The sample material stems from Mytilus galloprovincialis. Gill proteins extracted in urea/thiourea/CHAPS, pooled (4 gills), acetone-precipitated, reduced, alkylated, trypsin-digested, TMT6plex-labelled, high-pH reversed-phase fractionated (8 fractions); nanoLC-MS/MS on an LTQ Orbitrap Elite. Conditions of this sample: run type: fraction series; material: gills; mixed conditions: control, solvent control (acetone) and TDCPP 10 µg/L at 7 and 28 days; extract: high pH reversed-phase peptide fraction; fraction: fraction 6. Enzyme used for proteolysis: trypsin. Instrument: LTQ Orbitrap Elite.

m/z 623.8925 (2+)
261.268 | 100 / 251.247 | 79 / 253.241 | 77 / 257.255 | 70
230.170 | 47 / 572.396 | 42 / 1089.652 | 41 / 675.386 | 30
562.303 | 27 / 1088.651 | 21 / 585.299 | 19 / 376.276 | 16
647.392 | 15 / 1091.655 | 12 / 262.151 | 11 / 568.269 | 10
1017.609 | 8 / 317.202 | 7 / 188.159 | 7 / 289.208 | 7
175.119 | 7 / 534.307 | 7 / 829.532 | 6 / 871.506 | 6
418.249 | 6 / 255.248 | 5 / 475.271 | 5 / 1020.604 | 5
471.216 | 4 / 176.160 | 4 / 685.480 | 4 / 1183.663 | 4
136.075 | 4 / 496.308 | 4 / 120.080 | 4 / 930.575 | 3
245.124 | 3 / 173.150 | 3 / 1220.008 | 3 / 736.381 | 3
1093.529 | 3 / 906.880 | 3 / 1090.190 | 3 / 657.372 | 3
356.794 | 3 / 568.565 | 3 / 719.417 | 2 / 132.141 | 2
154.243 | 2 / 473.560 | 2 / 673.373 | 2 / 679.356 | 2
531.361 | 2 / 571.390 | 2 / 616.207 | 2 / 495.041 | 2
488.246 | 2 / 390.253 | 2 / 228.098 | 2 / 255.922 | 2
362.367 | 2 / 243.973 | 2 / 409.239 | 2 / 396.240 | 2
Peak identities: y1 +K(+229.16) (376.276); y3 +PV (572.396); y4 +L (685.480); y6 +GS (829.532); y7 +T (930.575); b1 +(+229.16)-S (317.202); b2 +T (418.249); b3 +G (475.271); b4 +S (562.303); b5 +L (675.386); b7 +PV (871.506); b5-H2O (657.372); a1 (289.208); a2 (390.253); a4 (534.307); a5 (647.392); whole tag (230.170)
Call: (+229.16)-STGSLPVK(+229.16) - very strong, 99%
Error: +0.5 ppm
Source protein: PWWP domain-containing protein (MGAL_10B084722, A0A8B6FRZ9)
Location: 174-181
Organism: Mytilus galloprovincialis
Precursor neutral mass: 1245.770 Da
Order not shown by the fragments: P6-V7